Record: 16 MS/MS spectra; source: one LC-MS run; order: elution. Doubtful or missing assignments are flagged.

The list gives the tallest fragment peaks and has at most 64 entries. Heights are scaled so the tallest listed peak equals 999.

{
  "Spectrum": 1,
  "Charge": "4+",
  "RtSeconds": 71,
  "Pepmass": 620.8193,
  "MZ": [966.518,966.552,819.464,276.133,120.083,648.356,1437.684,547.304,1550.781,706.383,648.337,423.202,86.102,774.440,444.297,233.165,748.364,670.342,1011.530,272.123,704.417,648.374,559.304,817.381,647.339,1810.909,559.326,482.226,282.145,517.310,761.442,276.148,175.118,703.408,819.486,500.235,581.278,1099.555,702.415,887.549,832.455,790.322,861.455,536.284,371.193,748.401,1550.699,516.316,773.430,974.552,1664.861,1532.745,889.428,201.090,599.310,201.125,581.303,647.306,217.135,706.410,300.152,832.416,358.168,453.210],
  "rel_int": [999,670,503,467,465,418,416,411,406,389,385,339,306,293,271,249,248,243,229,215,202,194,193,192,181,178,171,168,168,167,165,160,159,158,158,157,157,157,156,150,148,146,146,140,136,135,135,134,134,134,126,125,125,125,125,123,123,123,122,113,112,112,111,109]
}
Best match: EVAQ[+0.9840]AVAFLLSDHSSYITGETLK, low; EVAQAVAFLLSDHSSYITGETLK via the M+1 peak, low
A deamidated peptide is hard to tell from a heavier isotope of the unmodified one.
Measured neutral mass: 2479.248 Da
Ion assignments, taking the likeliest candidate: 120.08: imm. F, 648.36: y6, 1437.68: y13, 547.30: y5, 1550.78: y14, 670.34: b7, 1011.53: y9, 272.12: AQ[+0.9840]A internal, 1810.91: y16, 482.23: b5-H2O, 282.15: b3-H2O, 761.44: y7, 500.24: b5, 371.19: VAQ[+0.9840]A internal, 1532.75: y14-H2O, 599.31: b6, 201.13: a2, 581.30: b6-H2O, 300.15: b3, 832.42: y15(2+), 453.21: LSDH internal

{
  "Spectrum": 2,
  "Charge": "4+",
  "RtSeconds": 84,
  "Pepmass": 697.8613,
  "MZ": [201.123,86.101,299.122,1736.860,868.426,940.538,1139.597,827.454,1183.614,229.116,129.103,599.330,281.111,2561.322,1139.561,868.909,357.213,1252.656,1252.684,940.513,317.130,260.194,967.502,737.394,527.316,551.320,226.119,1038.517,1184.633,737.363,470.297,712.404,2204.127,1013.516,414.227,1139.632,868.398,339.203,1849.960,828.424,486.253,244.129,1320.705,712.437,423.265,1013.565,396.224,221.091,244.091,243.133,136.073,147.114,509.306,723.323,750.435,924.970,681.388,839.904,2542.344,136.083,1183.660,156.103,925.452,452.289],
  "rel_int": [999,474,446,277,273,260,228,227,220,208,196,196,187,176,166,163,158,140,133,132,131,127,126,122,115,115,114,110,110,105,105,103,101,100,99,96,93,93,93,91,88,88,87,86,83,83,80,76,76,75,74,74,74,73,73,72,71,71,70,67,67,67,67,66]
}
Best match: DILDKIELIGNEN[+0.9840]HGLYLADQYIK, low; DILDKIELIGN[+0.9840]ENHGLYLADQYIK, low
Too few site-determining ions to place the modification firmly.
Measured neutral mass: 2787.416 Da
Ion assignments, taking the likeliest candidate: 201.12: a2, 868.43: y15(2+), 940.54: b8, 827.45: b7, 1183.61: y10, 229.12: b2, 129.10: y1-H2O, 357.21: LDK internal, 260.19: y2, 737.39: y6, 527.32: b9(2+), 551.32: y4, 470.30: ILDK internal, 2204.13: y19, 1013.52: y8, 414.23: b7(2+), 1320.71: y11, 423.27: y3, 136.07: imm. Y, 147.11: y1, 924.97: y16(2+), 681.39: b6-NH3, 839.90: y14(2+), 2542.34: y22-H2O

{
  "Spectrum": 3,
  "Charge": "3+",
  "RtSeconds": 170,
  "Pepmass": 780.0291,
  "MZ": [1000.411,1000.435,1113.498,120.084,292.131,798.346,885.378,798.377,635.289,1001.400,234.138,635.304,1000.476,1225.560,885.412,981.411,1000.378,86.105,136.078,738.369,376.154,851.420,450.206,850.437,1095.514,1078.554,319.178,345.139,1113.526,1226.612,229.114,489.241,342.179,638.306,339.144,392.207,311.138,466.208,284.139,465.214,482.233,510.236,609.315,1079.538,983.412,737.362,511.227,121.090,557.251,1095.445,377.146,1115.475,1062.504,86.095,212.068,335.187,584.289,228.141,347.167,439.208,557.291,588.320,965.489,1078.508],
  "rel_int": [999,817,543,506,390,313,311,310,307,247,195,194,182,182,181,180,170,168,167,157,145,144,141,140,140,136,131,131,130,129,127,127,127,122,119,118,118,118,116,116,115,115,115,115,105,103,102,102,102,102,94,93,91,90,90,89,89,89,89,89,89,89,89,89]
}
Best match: GAAFYQVINNFIN[+0.9840]SYGQDTSK, fairly high
Theoretical neutral mass: 2337.0913 Da
Mass error: -11.1 ppm
Share of listed intensity explained: 37%
Measured neutral mass: 2337.065 Da
Stretches of unproven order: G1-F4, G16-D18, S20-K21
Ion assignments: 1000.41: y9, 1113.50: y10, 885.38: y8, 798.38: y7, 234.14: y2, 635.30: y6, 136.08: imm. Y, 850.44: b8, 1095.51: y10-H2O, 345.14: QDT internal, 489.24: INNF internal, 638.31: b6, 482.23: a5, 510.24: b5, 983.41: y9-NH3, 737.36: b7, 557.25: y10(2+), 86.10: imm. L/I, 335.19: y3, 347.17: b4, 1078.51: b10

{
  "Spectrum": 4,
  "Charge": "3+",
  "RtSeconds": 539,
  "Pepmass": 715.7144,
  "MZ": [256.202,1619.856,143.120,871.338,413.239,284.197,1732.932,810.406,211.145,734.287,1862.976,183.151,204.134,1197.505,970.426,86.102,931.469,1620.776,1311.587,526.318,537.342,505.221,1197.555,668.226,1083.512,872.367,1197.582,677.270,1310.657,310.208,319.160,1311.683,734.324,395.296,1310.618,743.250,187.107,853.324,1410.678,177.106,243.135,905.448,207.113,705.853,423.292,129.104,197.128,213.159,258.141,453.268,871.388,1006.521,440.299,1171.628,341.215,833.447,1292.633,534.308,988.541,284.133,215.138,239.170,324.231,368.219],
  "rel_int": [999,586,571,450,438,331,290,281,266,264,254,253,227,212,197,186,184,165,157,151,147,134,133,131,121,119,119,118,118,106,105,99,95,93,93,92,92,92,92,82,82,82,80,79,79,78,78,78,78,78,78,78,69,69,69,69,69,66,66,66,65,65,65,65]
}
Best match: [+57.0215]-IIELPLVINLVHGGDGEDGK, medium
Measured neutral mass: 2144.121 Da
Ion assignments: 256.20: a2, 1619.86: y16, 143.12: a1, 871.34: y9, 413.24: b3, 284.20: b2, 1732.93: y17, 211.15: LP internal, 734.29: y8, 204.13: y2, 970.43: y10, 931.47: y18(2+), 526.32: b4, 537.34: PLVIN internal, 505.22: y5, 1197.56: y12, 1083.51: y11, 677.27: y7, 319.16: y3, 1310.62: y13, 187.11: y2-NH3, 243.14: IE internal, 423.29: LPLV internal, 213.16: LV internal, 453.27: IELP internal, 341.22: INL internal, 1292.63: y13-H2O, 215.14: IE-CO internal

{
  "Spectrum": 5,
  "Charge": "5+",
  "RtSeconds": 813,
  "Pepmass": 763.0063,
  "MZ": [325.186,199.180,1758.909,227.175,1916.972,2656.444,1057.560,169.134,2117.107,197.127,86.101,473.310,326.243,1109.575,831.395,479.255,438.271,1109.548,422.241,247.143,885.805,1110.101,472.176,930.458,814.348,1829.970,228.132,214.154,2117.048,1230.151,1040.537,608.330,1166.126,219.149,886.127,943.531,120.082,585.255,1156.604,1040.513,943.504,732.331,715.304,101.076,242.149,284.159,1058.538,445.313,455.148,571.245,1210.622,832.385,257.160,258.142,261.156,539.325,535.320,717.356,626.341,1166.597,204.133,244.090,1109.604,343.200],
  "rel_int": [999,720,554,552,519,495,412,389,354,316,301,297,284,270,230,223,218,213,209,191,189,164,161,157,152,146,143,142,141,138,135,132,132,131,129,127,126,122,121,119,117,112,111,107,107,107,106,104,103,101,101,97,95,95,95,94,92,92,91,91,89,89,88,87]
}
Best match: LIVFLNENNVPVQLTSISAPEH[+57.0215]KFEGLTQIFQK, very low; LIVFLNENNVPVQLTSISAPEHK[+57.0215]FEGLTQIFQK, very low; LIVFLNENNVPVQLTSISAPE[+57.0215]HKFEGLTQIFQK, very low
Too few site-determining ions to place the modification firmly.
Measured neutral mass: 3809.995 Da
Ion assignments, taking the likeliest candidate: 325.19: PVQ internal, 199.18: a2, 1758.91: y14, 227.18: b2, 1916.97: y16, 1057.56: b9, 169.13: VP-CO internal, 2117.11: y18, 197.13: VP internal, 473.31: b4, 326.24: b3, 1109.58: y19(2+), 438.27: PVQL internal, 422.24: y3, 247.14: VF internal, 885.81: y23(3+), 472.18: NENN internal, 1829.97: y15, 228.13: LN internal, 214.15: QL-CO internal, 1230.15: y21(2+), 1040.54: b9-NH3, 1166.13: y20(2+), 219.15: VF-CO internal, 943.53: b8, 120.08: imm. F, 242.15: QL internal, 445.31: a4, 257.16: y2-H2O, 258.14: y2-NH3, 261.16: FL internal, 535.32: y4, 244.09: NE internal

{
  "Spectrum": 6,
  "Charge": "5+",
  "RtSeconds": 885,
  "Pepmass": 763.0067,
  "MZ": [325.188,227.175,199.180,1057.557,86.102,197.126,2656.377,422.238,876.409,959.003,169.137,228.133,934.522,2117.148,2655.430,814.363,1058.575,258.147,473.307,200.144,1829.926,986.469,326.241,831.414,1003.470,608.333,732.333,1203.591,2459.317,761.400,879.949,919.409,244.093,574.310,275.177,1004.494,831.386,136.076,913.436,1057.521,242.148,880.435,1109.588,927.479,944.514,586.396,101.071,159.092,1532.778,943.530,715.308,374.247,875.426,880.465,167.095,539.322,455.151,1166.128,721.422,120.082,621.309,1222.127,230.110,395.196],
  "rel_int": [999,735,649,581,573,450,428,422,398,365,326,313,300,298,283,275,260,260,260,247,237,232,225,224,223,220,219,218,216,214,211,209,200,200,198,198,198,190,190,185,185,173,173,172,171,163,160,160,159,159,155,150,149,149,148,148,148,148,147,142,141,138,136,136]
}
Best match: LIVFLNENNVPVQLTSISAPEH[+57.0215]KFEGLTQIFQK, very low; LIVFLNENNVPVQLTSISAPEHK[+57.0215]FEGLTQIFQK, very low; LIVFLNENNVPVQLTSISAPEHKFE[+57.0215]GLTQIFQK, very low; LIVFLNENNVPVQLTSISAPE[+57.0215]HKFEGLTQIFQK, very low
Too few site-determining ions to place the modification firmly.
Measured neutral mass: 3809.997 Da
Ion assignments, taking the likeliest candidate: 325.19: PVQ internal, 227.18: b2, 199.18: a2, 1057.56: b9, 422.24: y3, 959.00: y16(2+), 934.52: y8, 2655.43: y23, 258.15: y2-NH3, 473.31: b4, 1829.93: y15, 326.24: b3, 2459.32: y21, 879.95: y14(2+), 275.18: y2, 1109.59: y19(2+), 586.40: b5, 101.07: imm. Q, 943.53: b8, 539.32: PVQLT internal, 1166.13: y20(2+), 120.08: imm. F

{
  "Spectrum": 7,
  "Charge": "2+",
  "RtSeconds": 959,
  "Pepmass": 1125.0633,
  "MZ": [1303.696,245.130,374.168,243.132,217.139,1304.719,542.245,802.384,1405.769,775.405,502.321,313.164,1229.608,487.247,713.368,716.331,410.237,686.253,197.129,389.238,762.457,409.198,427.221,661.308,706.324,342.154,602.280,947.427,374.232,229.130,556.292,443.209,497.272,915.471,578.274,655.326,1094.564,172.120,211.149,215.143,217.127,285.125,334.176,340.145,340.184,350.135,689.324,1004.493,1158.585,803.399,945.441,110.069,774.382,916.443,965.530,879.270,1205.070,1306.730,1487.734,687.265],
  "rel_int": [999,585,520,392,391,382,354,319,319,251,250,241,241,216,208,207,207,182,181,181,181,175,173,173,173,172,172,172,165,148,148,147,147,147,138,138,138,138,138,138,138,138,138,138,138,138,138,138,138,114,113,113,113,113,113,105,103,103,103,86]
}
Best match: MLEIDNQTPLESDFLLLEK via the M+1 peak, fairly high
Theoretical neutral mass: 2247.1345 Da
Share of listed intensity explained: 37%
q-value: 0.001
Measured neutral mass: 2248.112 Da (M+1 peak)
Stretches of unproven order: M1-L2, Q7-T8, P9-D13, F14-L15, L17-K19
Ion assignments: 1303.70: y11, 245.13: b2, 374.17: b3, 217.14: a2, 542.25: PLESD internal, 502.32: y4, 487.25: b4, 716.33: b6, 389.24: y3, 762.46: y6, 602.28: b5, 340.18: PLE internal, 350.14: SDF internal, 945.44: b8

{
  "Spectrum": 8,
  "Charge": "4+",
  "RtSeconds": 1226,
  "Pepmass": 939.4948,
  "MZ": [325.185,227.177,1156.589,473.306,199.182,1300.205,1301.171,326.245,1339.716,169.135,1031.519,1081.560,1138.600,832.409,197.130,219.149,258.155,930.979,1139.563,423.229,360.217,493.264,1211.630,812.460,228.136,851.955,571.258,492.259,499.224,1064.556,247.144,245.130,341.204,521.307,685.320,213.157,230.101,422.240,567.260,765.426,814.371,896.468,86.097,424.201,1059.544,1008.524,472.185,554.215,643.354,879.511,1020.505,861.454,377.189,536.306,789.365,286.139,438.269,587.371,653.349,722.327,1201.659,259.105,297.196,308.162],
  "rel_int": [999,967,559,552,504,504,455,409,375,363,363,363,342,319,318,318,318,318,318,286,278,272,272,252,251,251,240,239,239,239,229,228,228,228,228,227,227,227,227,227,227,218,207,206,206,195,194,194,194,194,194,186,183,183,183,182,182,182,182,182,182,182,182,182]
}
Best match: LIVFLNENNVPVQLTSISAPEHKFEGLTQIFQ[+0.9840]K, medium; LIVFLNENNVPVQLTSISAPEHKFEGLTQ[+0.9840]IFQK, very low
Too few site-determining ions to place the modification firmly.
Measured neutral mass: 3753.950 Da
Ion assignments, taking the likeliest candidate: 325.19: PVQ internal, 227.18: b2, 473.31: b4, 199.18: a2, 1300.21: y23(2+), 326.25: b3, 1339.72: y11, 1081.56: y19(2+), 930.98: y16(2+), 423.23: y3, 1211.63: y10, 812.46: b7-NH3, 851.96: y14(2+), 492.26: PEHK internal, 1064.56: y9, 765.43: y6, 86.10: imm. L/I, 536.31: y4, 438.27: PVQL internal

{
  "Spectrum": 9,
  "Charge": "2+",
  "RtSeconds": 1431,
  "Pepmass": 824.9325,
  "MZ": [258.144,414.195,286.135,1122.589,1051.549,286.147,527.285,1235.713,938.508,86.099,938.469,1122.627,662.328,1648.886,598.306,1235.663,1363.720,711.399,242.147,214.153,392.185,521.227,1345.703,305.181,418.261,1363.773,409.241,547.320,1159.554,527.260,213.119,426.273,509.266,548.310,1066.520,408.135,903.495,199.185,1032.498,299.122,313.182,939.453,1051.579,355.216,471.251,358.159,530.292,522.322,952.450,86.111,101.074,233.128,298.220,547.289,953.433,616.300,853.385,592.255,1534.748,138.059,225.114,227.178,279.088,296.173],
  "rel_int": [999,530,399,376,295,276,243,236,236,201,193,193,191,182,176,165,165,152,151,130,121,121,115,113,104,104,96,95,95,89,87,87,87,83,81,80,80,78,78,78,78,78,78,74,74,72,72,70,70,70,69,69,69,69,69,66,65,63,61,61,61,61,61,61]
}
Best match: [+57.0215]-DIQIAILYDELSAK, medium; D[+57.0215]IQIAILYDELSAK, very low
Too few site-determining ions to place the modification firmly.
Measured neutral mass: 1647.850 Da
Ion assignments, taking the likeliest candidate: 258.14: a2, 414.20: b3, 286.14: b2, 1122.59: y10, 527.29: b4, 86.10: imm. L/I, 938.47: y8, 662.33: y6, 598.31: b5, 1235.66: y11, 711.40: b6, 242.15: IQ internal, 214.15: IQ-CO internal, 1345.70: y12-H2O, 305.18: y3, 418.26: y4, 1363.77: y12, 509.27: b4-H2O, 408.14: YDE internal, 313.18: QIA internal, 1051.58: y9, 358.16: DEL internal, 530.29: y5-NH3

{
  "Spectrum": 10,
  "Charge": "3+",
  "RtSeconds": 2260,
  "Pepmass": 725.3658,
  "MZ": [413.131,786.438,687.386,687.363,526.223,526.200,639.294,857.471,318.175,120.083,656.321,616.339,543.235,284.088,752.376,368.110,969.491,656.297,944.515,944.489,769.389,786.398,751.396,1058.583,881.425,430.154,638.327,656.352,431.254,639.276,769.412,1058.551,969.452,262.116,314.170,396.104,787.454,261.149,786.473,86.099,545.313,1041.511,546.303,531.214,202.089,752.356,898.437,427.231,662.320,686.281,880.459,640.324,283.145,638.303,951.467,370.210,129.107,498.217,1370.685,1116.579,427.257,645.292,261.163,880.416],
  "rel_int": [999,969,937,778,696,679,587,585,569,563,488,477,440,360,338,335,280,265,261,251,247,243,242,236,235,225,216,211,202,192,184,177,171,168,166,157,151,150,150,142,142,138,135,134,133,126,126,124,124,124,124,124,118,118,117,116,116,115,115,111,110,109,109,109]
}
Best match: [+57.0215]-QDELLLEAFNSAVAANIGNK, low; QD[+57.0215]ELLLEAFNSAVAANIGNK, very low; QDE[+57.0215]LLLEAFNSAVAANIGNK, very low
Too few site-determining ions to place the modification firmly.
Measured neutral mass: 2173.076 Da
Ion assignments, taking the likeliest candidate: 413.13: b3-NH3, 786.44: y8, 687.39: y7, 526.22: b4-NH3, 639.29: b5-NH3, 857.47: y9, 318.18: y3, 120.08: imm. F, 656.32: b5, 616.34: y6, 543.24: b4, 284.09: b2-NH3, 752.38: b6-NH3, 969.49: b8, 944.52: y10, 751.40: b6-H2O, 881.43: b7-NH3, 430.15: b3, 431.25: y4, 769.41: b6, 1058.55: y11, 262.12: FN internal, 314.17: LEA internal, 261.15: y2, 86.10: imm. L/I, 545.31: y5, 1041.51: y11-NH3, 898.44: b7, 880.46: b7-H2O, 638.30: b5-H2O, 951.47: b8-H2O, 1370.69: b12-H2O, 1116.58: b9

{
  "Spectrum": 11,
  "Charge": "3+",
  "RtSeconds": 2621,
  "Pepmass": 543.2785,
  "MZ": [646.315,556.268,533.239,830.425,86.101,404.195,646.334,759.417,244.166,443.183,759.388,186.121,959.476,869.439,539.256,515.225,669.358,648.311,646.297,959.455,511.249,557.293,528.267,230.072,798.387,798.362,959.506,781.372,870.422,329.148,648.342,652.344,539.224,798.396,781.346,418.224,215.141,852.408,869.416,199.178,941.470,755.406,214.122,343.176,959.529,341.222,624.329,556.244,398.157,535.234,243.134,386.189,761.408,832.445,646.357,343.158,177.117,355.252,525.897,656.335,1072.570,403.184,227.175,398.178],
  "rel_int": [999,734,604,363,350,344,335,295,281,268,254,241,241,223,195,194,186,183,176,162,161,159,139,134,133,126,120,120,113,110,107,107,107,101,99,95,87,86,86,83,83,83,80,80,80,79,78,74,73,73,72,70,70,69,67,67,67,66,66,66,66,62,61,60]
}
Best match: [+57.0215]-GVDNLLEALLEC[+57.0215]PK, medium
Measured neutral mass: 1626.814 Da
Ion assignments: 646.32: y5, 556.27: b5, 533.24: y4, 404.20: y3, 759.42: y6, 244.17: y2, 443.18: b4, 186.12: a2, 959.48: y8, 869.44: b8, 539.26: b5-NH3, 515.23: y4-H2O, 669.36: b6, 528.27: y9-NH3(2+), 781.37: b7-NH3, 329.15: b3, 798.40: b7, 215.14: LE-CO internal, 852.41: b8-NH3, 941.47: y8-H2O, 214.12: b2, 243.13: LE internal, 1072.57: y9, 227.18: LL internal

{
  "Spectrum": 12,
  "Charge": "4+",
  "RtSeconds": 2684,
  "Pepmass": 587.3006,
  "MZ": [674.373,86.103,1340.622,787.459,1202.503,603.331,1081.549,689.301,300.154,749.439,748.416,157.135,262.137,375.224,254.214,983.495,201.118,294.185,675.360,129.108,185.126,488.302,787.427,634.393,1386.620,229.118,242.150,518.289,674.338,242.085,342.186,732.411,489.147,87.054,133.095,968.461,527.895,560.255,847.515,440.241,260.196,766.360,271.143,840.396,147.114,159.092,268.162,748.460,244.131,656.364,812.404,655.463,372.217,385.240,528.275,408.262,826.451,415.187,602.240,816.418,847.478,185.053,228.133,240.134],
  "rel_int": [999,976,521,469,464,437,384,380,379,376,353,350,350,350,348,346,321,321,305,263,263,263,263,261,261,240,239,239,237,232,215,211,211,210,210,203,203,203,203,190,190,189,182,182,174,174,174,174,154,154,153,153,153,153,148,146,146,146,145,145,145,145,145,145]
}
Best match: ALN[+0.9840]DEELEKVEDLVNVQIFK, medium
Measured neutral mass: 2345.173 Da
Ion assignments: 1081.55: y18(2+), 300.15: b3, 157.14: a2, 294.19: y2, 185.13: b2, 634.39: y5, 1386.62: b12, 518.29: y4-NH3, 847.52: y7, 147.11: y1, 268.16: y4(2+), 415.19: b4

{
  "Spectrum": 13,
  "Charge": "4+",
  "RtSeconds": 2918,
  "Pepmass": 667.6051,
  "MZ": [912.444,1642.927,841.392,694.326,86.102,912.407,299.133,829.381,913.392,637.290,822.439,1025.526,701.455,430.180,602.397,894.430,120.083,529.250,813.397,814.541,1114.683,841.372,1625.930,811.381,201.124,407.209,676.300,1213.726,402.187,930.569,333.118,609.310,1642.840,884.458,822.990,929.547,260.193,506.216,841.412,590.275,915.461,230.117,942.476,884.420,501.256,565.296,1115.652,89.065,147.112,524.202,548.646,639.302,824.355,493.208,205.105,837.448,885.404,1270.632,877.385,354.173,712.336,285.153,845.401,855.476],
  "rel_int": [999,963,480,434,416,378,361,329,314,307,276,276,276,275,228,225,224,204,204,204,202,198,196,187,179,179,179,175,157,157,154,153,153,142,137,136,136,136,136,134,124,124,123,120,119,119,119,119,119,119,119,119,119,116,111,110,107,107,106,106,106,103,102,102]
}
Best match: TGGNHGIGFAIPSNMVK[+57.0215]DIVTQLIK, very low; TGGNHGIGFAIPSNMVKD[+57.0215]IVTQLIK, very low
Too few site-determining ions to place the modification firmly.
Measured neutral mass: 2666.391 Da
Ion assignments, taking the likeliest candidate: 912.44: b10, 1642.93: y14, 841.39: b9, 694.33: b8, 299.13: PSN internal, 1025.53: b11, 701.46: y6, 602.40: y5, 894.43: b10-H2O, 120.08: imm. F, 813.40: a9, 814.54: y7, 1114.68: y9, 260.19: y2, 506.22: b6-H2O, 147.11: y1, 824.36: b9-NH3

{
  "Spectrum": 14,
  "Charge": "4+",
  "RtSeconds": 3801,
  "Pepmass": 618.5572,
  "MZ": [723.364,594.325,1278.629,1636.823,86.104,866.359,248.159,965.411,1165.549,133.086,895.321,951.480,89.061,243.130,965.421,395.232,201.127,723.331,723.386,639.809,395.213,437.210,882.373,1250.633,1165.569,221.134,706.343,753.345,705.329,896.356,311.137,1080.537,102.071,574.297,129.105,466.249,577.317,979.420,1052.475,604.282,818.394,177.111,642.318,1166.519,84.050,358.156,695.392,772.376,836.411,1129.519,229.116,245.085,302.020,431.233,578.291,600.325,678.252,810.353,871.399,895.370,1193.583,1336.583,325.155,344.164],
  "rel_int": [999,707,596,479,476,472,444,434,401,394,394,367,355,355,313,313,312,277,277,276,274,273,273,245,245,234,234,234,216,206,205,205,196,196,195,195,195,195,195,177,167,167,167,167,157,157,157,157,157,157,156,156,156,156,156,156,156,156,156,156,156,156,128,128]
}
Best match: LSVGIEH[+57.0215]EQDLLEDLEQAFTK, low; LSVGIEHE[+57.0215]QDLLEDLEQAFTK, very low; LSVGIE[+57.0215]HEQDLLEDLEQAFTK, very low; LSVGIEHEQD[+57.0215]LLEDLEQAFTK, very low
Too few site-determining ions to place the modification firmly.
Measured neutral mass: 2470.200 Da
Ion assignments, taking the likeliest candidate: 723.36: y6, 594.33: y5, 1278.63: b11, 248.16: y2, 1165.55: b10, 951.48: y8, 395.23: y3, 201.13: b2, 639.81: b11(2+), 1250.63: a11, 706.34: y6-NH3, 1080.54: y9, 818.39: b14(2+), 1193.58: y10

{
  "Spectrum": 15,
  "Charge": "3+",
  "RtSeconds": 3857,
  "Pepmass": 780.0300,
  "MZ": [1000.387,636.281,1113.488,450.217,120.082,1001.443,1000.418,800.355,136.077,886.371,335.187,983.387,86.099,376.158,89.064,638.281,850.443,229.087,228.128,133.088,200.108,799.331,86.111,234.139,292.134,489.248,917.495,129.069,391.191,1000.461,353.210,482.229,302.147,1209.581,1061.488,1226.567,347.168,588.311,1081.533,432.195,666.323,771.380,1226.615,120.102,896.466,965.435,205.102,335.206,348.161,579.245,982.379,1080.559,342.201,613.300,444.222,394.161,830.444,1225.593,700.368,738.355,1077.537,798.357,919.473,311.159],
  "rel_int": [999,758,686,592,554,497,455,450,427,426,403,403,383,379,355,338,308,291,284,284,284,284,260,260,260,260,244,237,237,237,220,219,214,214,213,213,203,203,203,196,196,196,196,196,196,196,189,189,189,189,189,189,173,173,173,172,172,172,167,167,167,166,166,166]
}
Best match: GAAFYQVINNFINSYGQ[+0.9840]DTSK, fairly high
Theoretical neutral mass: 2337.0913 Da
Mass error: -9.9 ppm
Share of listed intensity explained: 40%
Measured neutral mass: 2337.068 Da
Stretches of unproven order: G1-F4, Y5-Q6, V7-I8, N9-F11, G16-Q17, S20-K21
Ion assignments: 636.28: y6, 1113.49: y10, 450.22: y4, 120.08: imm. F, 1000.42: y9, 136.08: imm. Y, 886.37: y8, 335.19: y3, 983.39: y9-NH3, 86.10: imm. L/I, 376.16: NNF internal, 638.28: b6, 850.44: b8, 799.33: y7, 234.14: y2, 1061.49: b10-NH3, 347.17: b4, 1225.59: b11

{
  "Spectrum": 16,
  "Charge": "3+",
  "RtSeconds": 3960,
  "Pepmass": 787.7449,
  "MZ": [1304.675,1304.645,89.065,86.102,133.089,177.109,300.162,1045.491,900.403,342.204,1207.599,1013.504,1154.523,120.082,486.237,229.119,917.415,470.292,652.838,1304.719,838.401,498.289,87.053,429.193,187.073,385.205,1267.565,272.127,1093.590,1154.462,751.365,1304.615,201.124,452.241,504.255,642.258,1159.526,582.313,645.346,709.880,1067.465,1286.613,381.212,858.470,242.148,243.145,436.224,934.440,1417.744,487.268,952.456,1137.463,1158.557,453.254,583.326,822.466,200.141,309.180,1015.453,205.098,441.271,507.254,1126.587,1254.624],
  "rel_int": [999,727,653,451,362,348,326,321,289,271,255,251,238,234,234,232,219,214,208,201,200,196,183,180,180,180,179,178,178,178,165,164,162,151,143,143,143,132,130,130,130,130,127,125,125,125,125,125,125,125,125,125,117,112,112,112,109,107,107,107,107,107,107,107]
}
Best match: EGLFGVDILIPDFSYLH[+57.0215]QIK, very low
Measured neutral mass: 2360.213 Da
Ion assignments: 1304.68: y10, 300.16: b3, 1207.60: y9, 120.08: imm. F, 486.24: b5-H2O, 652.84: y10(2+), 187.07: b2, 504.26: b5, 858.47: y6, 1417.74: y11, 822.47: y13(2+)

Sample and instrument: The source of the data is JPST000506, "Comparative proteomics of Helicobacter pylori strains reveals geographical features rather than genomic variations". Recorded for this sample: organism: Helicobacter pylori. Cleavage enzyme: trypsin.